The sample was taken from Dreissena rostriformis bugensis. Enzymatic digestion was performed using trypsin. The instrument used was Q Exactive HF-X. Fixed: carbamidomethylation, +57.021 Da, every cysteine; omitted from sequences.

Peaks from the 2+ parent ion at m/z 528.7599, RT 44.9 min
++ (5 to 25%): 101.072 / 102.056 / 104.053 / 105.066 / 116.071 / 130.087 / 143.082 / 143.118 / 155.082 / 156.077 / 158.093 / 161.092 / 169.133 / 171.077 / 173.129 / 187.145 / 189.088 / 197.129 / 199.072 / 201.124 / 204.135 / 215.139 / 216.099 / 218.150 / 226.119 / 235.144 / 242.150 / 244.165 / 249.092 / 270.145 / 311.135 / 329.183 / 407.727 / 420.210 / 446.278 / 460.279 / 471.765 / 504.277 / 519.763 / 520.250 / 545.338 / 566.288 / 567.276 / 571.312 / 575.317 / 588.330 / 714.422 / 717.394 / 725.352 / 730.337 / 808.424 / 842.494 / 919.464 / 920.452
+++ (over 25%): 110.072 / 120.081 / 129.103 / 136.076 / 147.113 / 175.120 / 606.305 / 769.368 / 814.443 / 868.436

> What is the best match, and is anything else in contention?
STVYCTAVR
Probability: 99%

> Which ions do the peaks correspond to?
y6 769.368
y1 175.120
imm Y 136.076
y5 606.305
y7 868.436
b3-18 270.145
b2-18 171.077
b2 189.088
y4 446.278
a2 161.092
precursor-17^2 520.250
y1-17 158.093